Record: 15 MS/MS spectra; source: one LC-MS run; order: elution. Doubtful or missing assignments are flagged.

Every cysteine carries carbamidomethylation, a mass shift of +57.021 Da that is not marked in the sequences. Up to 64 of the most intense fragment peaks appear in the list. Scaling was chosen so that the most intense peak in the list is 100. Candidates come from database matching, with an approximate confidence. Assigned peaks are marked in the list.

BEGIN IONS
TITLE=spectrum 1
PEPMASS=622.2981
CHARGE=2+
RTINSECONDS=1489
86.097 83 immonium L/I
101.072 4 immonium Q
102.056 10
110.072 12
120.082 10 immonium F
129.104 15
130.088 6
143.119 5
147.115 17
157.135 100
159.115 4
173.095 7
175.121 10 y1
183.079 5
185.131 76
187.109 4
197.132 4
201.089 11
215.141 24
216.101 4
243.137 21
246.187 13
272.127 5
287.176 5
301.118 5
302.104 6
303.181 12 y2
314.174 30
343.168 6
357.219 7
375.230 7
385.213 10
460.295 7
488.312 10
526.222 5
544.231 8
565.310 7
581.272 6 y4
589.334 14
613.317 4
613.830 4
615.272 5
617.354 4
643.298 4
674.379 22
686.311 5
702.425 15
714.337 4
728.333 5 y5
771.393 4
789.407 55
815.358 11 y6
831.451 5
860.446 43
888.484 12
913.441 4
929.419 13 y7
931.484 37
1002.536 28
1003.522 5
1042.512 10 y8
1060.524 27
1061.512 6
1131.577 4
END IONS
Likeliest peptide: GSGLNSFYDQR, strong, 85%
Formula: C53H78N16O19
Mass error: +15.1 ppm
Bonds covered: 7 of 10
Order not fixed by the main ion series: G1-G3, Y8-D9

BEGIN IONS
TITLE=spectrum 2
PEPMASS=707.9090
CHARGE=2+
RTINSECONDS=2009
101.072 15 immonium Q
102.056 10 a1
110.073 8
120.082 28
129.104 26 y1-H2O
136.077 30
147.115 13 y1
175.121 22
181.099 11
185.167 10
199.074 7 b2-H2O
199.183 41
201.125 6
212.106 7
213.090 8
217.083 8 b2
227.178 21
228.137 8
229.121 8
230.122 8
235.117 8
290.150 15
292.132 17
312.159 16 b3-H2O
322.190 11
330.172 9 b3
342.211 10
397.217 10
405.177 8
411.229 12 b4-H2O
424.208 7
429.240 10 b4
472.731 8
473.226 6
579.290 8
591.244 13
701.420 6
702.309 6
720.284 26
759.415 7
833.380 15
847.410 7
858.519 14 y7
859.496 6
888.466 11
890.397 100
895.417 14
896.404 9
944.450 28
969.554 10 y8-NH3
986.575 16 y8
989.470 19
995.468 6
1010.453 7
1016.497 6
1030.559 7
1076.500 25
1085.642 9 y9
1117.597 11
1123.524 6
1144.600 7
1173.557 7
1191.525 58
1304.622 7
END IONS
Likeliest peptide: ESLVQTQQQLIK, strong, 90%
Formula: C61H107N17O21
Mass error: +14.6 ppm
Bonds covered: 5 of 11
Taxon: Homo sapiens
Order not fixed by the main ion series: E1-S2, T6-I11

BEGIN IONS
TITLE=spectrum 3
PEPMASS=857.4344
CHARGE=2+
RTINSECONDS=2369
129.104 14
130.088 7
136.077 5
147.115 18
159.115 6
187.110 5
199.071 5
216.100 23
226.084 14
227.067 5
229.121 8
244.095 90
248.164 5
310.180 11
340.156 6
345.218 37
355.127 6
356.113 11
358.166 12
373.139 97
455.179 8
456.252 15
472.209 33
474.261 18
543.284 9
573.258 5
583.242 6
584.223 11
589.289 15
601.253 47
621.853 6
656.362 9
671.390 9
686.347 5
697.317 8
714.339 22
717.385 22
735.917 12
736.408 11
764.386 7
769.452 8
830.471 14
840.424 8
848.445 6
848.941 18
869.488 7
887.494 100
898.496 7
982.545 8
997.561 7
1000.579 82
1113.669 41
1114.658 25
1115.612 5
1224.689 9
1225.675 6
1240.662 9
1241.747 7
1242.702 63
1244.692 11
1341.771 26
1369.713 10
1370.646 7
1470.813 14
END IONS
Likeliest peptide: unidentified

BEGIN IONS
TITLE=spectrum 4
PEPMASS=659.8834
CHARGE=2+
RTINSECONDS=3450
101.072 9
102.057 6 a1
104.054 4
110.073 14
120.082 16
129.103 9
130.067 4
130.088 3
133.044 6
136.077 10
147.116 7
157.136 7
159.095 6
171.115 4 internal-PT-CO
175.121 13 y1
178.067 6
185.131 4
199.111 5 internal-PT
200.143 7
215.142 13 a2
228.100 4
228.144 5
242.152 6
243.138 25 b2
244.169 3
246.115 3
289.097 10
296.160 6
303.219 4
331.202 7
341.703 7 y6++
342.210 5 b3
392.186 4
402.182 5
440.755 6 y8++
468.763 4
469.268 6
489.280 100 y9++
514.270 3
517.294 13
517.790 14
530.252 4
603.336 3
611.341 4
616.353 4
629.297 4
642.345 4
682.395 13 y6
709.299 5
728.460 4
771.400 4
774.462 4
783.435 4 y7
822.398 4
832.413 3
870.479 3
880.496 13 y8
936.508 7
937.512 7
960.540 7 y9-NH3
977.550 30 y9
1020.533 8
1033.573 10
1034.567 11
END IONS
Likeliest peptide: ELVPPTPAEIPR, very strong, 99%
Formula: C60H99N15O18
Mass error: +17.4 ppm
Bonds covered: 6 of 11
Order not fixed by the main ion series: E1-L2, P7-P11

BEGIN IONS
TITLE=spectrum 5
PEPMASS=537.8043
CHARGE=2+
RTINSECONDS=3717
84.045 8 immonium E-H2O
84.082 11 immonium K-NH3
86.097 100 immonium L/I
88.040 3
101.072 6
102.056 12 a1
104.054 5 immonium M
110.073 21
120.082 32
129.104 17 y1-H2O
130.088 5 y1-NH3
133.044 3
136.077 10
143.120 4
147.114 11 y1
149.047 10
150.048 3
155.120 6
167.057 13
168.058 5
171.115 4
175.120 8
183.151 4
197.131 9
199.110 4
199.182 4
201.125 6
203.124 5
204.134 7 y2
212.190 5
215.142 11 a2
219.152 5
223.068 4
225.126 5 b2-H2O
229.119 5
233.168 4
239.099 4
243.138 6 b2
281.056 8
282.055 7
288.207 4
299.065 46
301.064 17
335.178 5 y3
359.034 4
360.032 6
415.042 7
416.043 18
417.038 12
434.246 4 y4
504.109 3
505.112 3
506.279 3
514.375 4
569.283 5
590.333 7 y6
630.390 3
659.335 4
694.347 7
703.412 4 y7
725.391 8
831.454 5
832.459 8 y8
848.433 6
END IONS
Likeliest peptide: ELELGVVMGK, strong, 90%
Formula: C47H83N11O15S
Mass error: +13.9 ppm
Bonds covered: 7 of 9
Taxon: Homo sapiens
Order not fixed by the main ion series: E1-L2, G5-V6

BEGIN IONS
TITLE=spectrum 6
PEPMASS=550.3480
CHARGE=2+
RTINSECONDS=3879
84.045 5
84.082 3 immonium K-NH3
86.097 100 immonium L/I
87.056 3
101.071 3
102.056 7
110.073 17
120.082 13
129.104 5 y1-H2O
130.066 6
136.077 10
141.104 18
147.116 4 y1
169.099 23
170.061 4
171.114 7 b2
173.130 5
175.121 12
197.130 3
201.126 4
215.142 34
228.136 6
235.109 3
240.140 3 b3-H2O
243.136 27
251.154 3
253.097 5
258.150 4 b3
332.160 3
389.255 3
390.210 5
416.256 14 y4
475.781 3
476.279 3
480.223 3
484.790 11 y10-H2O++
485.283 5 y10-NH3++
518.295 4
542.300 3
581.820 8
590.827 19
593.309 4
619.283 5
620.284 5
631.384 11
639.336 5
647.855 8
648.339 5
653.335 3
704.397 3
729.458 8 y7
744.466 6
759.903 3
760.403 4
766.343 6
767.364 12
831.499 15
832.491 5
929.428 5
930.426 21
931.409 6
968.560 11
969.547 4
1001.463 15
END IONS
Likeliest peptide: LGSLSLLPATK, weak, 55%

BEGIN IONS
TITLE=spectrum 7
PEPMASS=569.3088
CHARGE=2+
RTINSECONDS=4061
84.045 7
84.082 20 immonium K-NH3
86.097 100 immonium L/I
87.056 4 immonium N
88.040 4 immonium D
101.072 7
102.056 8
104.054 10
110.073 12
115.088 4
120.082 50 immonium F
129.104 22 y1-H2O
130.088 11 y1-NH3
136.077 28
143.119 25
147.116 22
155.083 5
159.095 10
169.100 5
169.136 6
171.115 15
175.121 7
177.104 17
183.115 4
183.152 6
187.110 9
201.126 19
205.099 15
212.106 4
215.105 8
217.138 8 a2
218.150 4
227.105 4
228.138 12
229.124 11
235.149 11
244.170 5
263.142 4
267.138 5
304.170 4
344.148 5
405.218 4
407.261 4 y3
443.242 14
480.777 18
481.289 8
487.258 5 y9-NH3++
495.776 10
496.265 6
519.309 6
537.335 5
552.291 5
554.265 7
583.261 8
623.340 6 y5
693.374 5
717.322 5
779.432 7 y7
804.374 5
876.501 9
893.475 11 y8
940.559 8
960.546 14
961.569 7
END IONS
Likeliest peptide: FPNGVTDFIK, moderate, 75%

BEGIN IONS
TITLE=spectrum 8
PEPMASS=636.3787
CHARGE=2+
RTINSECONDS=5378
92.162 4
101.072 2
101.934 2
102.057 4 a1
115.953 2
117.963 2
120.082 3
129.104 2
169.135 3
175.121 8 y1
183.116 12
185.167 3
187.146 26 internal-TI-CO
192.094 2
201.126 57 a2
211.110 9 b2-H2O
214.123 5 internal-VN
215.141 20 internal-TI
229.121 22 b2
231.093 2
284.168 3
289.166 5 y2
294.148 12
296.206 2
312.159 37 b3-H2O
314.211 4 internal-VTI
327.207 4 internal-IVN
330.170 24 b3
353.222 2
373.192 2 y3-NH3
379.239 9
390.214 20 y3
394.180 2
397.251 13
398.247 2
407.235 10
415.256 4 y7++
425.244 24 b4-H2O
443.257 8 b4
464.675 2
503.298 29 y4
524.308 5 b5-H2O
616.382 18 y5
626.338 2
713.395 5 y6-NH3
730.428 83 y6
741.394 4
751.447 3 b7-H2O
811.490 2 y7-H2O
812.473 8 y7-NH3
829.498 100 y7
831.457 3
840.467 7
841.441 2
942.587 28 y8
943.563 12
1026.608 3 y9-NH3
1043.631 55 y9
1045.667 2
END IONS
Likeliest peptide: EVTIVNILTNR, very strong, 99%
Formula: C55H98N16O18
Mass error: +14.4 ppm
Bonds covered: 9 of 10
Taxon: Homo sapiens
Order not fixed by the main ion series: E1-V2

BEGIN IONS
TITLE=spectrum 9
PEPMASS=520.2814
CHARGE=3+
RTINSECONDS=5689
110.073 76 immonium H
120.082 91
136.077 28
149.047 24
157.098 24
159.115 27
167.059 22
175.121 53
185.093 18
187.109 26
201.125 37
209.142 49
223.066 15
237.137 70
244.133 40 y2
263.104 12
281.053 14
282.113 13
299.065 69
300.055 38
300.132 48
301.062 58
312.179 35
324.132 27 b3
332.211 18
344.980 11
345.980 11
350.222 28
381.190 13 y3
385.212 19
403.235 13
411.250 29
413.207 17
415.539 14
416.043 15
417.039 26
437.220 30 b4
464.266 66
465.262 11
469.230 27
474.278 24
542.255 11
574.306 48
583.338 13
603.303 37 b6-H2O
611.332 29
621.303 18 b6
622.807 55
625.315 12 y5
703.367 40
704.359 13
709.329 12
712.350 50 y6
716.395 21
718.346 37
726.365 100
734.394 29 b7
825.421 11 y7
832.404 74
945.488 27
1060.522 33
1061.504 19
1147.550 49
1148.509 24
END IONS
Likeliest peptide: EGHLPSILSMIHPQ, strong, 90%
Formula: C69H111N19O20S
Mass error: +16.0 ppm
Bonds covered: 8 of 13
Taxon: Homo sapiens
Order not fixed by the main ion series: E1-H3, P5-S6, M10-I11, P13-Q14

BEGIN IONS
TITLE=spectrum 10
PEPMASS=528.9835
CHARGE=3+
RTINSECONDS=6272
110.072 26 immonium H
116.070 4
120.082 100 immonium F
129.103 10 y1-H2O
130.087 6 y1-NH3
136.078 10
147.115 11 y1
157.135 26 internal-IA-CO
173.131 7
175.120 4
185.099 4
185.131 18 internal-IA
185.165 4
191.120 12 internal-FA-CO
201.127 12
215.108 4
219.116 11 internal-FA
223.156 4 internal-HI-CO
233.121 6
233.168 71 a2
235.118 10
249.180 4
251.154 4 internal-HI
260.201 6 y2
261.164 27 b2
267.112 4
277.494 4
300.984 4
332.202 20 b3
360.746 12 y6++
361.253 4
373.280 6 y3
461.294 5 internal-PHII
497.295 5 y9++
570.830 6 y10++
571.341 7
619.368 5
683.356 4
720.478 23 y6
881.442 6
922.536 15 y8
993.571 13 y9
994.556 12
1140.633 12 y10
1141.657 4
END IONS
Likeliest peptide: FIAIFASDPHIIIK, very strong, 99%
Formula: C78H121N17O18
Mass error: +13.3 ppm
Bonds covered: 9 of 13
Taxon: Homo sapiens
Order not fixed by the main ion series: F1-I2, S7-D8, P9-I11

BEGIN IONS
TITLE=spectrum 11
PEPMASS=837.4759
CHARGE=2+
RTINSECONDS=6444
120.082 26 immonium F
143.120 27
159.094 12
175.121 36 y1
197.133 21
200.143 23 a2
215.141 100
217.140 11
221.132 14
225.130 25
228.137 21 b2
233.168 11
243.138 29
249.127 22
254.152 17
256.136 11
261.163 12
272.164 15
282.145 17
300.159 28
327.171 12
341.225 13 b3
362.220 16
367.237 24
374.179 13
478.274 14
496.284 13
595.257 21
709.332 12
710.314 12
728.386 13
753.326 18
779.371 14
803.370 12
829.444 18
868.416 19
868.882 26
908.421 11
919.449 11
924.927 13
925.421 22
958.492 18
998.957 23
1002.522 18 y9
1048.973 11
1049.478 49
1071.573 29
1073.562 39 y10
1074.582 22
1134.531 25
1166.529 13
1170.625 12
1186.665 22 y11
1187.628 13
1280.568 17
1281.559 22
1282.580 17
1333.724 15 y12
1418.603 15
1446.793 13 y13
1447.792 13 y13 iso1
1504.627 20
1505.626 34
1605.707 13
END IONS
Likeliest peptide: QVLFIADEIQTGLAR, moderate, 75%

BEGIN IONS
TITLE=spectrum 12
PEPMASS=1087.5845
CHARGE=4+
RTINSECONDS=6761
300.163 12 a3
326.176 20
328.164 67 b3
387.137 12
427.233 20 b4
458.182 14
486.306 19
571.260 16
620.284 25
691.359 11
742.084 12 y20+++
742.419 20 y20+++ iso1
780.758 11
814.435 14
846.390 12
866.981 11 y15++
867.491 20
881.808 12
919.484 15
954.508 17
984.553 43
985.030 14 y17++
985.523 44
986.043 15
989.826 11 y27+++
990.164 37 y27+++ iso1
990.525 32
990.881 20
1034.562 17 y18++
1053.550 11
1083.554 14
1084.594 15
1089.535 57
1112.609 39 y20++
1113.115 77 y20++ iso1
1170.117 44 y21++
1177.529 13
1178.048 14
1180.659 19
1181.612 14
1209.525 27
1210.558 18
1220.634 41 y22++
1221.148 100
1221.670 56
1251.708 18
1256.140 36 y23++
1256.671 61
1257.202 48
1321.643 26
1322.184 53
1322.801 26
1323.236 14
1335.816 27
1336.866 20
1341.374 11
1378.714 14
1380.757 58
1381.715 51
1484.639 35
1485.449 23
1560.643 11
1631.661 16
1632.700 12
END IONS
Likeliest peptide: NNVVSVNKEPVAEPDIMATN[Deamidated]GVVHVITNVLQPPANRPQER, weak, 50%

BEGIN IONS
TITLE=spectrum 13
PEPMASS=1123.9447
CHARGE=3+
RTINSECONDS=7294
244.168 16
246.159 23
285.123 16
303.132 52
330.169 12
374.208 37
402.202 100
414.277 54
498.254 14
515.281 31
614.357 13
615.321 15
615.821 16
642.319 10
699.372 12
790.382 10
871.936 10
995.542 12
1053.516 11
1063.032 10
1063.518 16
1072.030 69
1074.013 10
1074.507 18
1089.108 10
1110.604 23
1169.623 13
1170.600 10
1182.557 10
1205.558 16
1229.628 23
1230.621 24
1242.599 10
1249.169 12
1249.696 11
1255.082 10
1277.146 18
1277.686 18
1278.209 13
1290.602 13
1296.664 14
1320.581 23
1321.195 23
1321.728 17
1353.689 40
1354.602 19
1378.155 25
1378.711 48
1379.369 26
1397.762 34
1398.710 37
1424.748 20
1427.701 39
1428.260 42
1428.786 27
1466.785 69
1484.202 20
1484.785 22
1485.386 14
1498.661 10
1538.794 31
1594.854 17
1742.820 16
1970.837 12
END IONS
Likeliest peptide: no peptide assigned

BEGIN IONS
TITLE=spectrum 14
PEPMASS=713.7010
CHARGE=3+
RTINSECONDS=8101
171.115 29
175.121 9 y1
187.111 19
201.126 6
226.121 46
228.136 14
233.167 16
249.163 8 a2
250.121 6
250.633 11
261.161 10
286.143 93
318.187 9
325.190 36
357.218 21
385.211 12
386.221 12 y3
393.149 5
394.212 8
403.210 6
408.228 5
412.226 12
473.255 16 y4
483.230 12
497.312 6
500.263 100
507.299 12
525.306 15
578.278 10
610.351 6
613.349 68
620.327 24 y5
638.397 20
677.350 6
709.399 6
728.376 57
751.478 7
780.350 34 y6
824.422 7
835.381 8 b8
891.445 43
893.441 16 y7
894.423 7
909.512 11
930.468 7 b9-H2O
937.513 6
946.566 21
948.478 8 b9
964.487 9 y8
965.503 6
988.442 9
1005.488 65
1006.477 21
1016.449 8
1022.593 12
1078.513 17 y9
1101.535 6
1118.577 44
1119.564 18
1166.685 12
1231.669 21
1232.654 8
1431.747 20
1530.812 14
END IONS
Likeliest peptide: LYTLDGGDIINALCFSPNR, strong, 90%
Formula: C94H147N25O30S
Mass error: +16.1 ppm
Bonds covered: 10 of 18
Taxon: Homo sapiens
Order not fixed by the main ion series: L1-D8, P17-N18

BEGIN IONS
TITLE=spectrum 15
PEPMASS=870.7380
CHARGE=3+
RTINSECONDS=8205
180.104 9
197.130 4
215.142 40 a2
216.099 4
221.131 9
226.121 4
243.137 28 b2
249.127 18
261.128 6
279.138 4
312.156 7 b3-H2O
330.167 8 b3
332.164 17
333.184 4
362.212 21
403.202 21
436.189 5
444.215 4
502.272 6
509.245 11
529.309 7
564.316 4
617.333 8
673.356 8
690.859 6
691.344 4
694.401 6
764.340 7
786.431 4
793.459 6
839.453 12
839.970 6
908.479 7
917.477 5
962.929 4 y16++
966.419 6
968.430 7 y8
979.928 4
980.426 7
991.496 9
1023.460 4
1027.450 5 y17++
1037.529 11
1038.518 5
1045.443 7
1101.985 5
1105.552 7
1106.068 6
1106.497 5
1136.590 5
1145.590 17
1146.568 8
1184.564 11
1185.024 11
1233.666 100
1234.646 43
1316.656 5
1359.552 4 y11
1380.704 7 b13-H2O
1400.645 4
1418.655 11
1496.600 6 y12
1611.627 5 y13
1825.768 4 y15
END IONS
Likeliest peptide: LESAGVEVTLDHFEDGFHGCMIF, strong, 90%
Formula: C116H168N28O37S2
Mass error: +13.6 ppm
Bonds covered: 9 of 22
Taxon: Homo sapiens
Order not fixed by the main ion series: L1-E2, A4-V6, T9-L10, F13-D15, G16-F23

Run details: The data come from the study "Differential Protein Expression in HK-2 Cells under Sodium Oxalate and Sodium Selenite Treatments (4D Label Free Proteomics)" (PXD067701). Origin (species): Homo sapiens. The sample: strain: HK-2; material: cells. Digestion enzyme: trypsin. Peptides were fragmented with HCD and the spectra were recorded on Q Exactive.